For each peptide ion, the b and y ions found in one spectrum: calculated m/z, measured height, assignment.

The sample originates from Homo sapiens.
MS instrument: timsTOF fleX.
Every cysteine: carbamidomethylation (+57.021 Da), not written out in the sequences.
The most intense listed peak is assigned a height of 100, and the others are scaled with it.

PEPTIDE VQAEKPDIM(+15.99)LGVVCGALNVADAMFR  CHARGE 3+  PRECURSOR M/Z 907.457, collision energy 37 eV
809.397 24 y7
842.923 16 b16++
881.473 23 b8
899.466 31 b17++
920.449 17 y17++
923.440 37 y8
956.487 31 b18++
1006.021 100 b19++
1028.508 8 b9
1036.524 49 y9
1041.540 37 b20++
1107.562 18 y10
1141.592 44 b10
1164.583 24 y11

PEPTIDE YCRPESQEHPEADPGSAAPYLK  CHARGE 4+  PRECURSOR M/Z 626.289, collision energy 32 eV
806.441 21 y8
877.365 100 b15++
920.881 62 b16++
921.388 48 b7
956.400 55 b17++
1018.520 74 y10
1050.431 65 b8
1581.754 36 y15

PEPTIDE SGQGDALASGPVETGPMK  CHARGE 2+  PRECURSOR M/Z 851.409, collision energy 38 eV
700.326 65 b8
787.358 12 b9
844.380 100 b10
915.460 52 y9
1002.492 54 y10
1040.501 49 b12
1073.530 69 y11
1169.543 28 b13